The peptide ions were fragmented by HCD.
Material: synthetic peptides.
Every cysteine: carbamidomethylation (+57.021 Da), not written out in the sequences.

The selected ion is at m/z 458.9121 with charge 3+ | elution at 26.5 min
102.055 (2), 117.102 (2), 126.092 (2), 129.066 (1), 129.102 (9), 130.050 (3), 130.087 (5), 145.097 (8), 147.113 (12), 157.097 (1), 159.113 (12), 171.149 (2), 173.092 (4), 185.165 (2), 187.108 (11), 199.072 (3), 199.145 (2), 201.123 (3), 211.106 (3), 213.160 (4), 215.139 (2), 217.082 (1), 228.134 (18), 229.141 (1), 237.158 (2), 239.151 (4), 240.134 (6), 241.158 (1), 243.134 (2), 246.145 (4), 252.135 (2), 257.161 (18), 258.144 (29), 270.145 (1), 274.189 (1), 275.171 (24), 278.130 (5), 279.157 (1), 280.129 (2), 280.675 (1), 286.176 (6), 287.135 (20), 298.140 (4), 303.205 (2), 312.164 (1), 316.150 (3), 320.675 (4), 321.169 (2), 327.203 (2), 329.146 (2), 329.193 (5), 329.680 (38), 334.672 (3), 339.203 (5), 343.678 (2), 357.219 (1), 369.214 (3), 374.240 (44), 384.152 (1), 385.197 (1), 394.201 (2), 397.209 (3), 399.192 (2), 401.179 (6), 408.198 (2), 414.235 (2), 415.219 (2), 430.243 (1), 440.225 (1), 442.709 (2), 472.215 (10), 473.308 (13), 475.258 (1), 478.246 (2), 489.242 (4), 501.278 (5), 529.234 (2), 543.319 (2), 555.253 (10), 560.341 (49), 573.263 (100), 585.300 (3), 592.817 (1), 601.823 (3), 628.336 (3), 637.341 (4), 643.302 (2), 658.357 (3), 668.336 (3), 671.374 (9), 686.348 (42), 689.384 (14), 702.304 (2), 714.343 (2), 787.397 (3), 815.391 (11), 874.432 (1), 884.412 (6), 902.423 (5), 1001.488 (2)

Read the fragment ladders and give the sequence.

The precursor is at m/z 458.9121, its charge is 3+, and its neutral mass is 1373.714 Da.

y series, C-terminal end first, starting from the mass of water plus a proton (19.018):
y1 147.113: +128.095 = K
y2 275.171: +128.058 = Q
y3 374.240: +99.069 = V
y4 473.308: +99.068 = V
y5 560.341: +87.033 = S
y6 689.384: +129.043 = E
Subtract the last y ion from the whole peptide (MH+): 685.34 = a stretch of undetermined residues

b series (read from the N-terminus; start 1.007, a proton):
b2 173.092: +172.085 = possibly A + T
b3 329.193: +156.101 = R
b5 573.263: +244.070 = possibly D + E, or M(+15.99) + P
b6 686.348: +113.085 = L/I
b7 815.391: +129.043 = E
b8 902.423: +87.032 = S
b9 1001.488: +99.065 = V
Subtracting water and the last b ion from MH+: 355.22 = a stretch of undetermined residues

Together the steps give [gap 172.085]R[gap 244.070]LESVVQK, with each open stretch written as its mass. Mass does not tell L from I, so L stands for either.

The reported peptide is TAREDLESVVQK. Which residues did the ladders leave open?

172.085 Da is TA, whose residues add up to 172.085.
244.070 Da is ED, whose residues add up to 244.070.
Calculated mass 1373.715 Da; observed 1373.714 Da.

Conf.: 99%
Ions assigned: {"immonium E": 102.06, "y1-H2O+": 129.10, "y1-NH3+": 130.09, "a2+": 145.10, "y1+": 147.11, "internal SV-CO": 159.11, "internal VV-CO": 171.15, "b2+": 173.09, "internal SV": 187.11, "internal ES-H2O": 199.07, "internal VV": 199.15, "internal LE-CO": 215.14, "internal ES": 217.08, "internal VQ": 228.13, "y4++": 237.16, "internal LE": 243.13, "y2-H2O+": 257.16, "y2-NH3+": 258.14, "y2+": 275.17, "b5-H2O++": 278.13, "y5++": 280.68, "internal SVV": 286.18, "b5++": 287.14, "internal ESV-H2O": 298.14, "b3-NH3+": 312.16, "internal ESV": 316.15, "internal VVQ": 327.20, "b3+": 329.19, "b6-H2O++": 334.67, "b6++": 343.68, "y3+": 374.24, "b7-H2O++": 399.19, "internal RED": 401.18, "b7++": 408.20, "internal SVVQ": 414.24, "internal ESVV": 415.22, "b4-H2O+": 440.23, "b8-H2O++": 442.71, "internal ARED": 472.22, "y4+": 473.31, "y5-NH3+": 543.32, "b5-H2O+": 555.25, "y5+": 560.34, "b5+": 573.26, "y10-H2O++": 592.82, "y10++": 601.82, "y11-H2O++": 628.34, "y11++": 637.34, "a6+": 658.36, "b6-H2O+": 668.34, "y6-H2O+": 671.37, "b6+": 686.35, "y6+": 689.38, "a7+": 787.40, "b7+": 815.39, "a8+": 874.43, "b8-H2O+": 884.41, "b8+": 902.42, "b9+": 1001.49}